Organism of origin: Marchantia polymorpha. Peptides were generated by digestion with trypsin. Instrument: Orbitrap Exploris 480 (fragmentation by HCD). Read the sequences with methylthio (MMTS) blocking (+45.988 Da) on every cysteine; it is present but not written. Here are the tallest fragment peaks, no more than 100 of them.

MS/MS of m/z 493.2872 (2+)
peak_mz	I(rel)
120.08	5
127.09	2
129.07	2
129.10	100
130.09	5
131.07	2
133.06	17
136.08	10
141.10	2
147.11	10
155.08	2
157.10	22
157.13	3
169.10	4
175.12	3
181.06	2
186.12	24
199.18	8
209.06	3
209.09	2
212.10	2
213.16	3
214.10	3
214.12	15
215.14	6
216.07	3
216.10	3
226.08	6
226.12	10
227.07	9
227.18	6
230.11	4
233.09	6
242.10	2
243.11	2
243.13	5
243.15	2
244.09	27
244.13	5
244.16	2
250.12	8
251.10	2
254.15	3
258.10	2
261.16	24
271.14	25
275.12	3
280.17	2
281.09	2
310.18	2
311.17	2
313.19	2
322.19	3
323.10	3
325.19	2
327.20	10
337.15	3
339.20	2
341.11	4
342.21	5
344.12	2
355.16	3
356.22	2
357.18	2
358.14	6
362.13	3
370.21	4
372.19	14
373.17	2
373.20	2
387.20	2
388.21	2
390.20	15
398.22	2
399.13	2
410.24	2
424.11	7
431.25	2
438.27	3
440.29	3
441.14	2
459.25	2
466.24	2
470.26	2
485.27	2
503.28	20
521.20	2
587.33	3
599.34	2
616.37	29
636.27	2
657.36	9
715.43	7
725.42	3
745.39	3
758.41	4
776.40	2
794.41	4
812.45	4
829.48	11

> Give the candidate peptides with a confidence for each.
GVNVLIENK 0.99

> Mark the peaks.
129.10 a2; 130.09 y1-NH3; 147.11 y1; 157.10 b2; 186.12 internal VN-CO; 199.18 internal LI-CO; 213.16 internal VL; 214.12 internal VN; 215.14 internal IE-CO; 227.18 internal LI; 243.13 internal IE; 243.15 a3; 244.13 y2-NH3; 261.16 y2; 271.14 b3; 313.19 internal VNV; 327.20 internal NVL; 342.21 a4; 356.22 internal LIE; 357.18 internal IEN; 370.21 b4; 372.19 y3-H2O; 373.17 y3-NH3; 390.20 y3; 440.29 internal NVLI; 470.26 internal LIEN; 485.27 y4-H2O; 503.28 y4; 599.34 y5-NH3; 616.37 y5; 715.43 y6; 725.42 b7; 812.45 y7-NH3; 829.48 y7
Probable co-eluting peptide: DQNYPGAIAIHHPNVAEK [z=4] - 244.09 b2; 358.14 b3; 521.20 b4; 657.36 y6; 794.41 y7